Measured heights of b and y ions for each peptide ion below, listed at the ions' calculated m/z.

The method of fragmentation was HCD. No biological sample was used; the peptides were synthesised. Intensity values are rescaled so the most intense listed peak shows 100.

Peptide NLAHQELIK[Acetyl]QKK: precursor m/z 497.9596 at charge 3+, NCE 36
147.113 22 y1
228.134 22 b2
275.208 30 y2
287.190 7 y4^2
299.171 41 b3
343.732 9 y5^2
400.274 6 y6^2
403.266 24 y3
436.230 7 b4
528.824 8 y8^2
564.289 8 b5
573.372 100 y4
597.354 57 y9^2
632.872 35 y10^2
686.456 48 y5
689.414 8 y11^2
693.331 28 b6
799.540 25 y6
806.416 12 b7
919.500 7 b8
928.583 32 y7
1056.641 33 y8

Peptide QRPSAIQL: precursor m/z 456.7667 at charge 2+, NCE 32
132.102 19 y1
260.160 8 y2
270.648 4 b5^2
285.167 11 b2
327.190 2 b6^2
382.220 3 b3
391.219 2 b7^2
469.252 4 b4
540.289 100 b5
653.373 79 b6
781.432 16 b7

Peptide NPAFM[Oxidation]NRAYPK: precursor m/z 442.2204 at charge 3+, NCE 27
147.113 8 y1
212.103 12 b2
244.166 52 y2
283.140 3 b3
317.687 5 y5^2
374.709 71 y6^2
407.229 6 y3
430.208 5 b4
448.226 48 y7^2
478.266 8 y4
521.761 100 y8^2
557.279 83 y9^2
605.805 39 y10^2
748.410 3 y6
895.445 3 y7

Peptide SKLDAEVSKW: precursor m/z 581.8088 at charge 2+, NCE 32
205.097 30 y1
216.134 100 b2
329.218 19 b3
333.192 24 y2
420.224 30 y3
444.245 13 b4
515.282 9 b5
519.293 14 y4
538.293 11 y9^2
644.325 15 b6
648.335 11 y5
719.372 19 y6
743.393 26 b7
830.425 14 b8
834.399 33 y7
947.483 54 y8
958.520 11 b9

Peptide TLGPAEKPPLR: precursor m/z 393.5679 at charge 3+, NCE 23
215.139 9 b2
241.658 2 y4^2
385.256 1 y3
405.745 1 y7^2
454.272 8 y8^2
482.309 12 y4
482.782 100 y9^2
539.324 14 y10^2
610.404 2 y5
739.446 2 y6
810.483 1 y7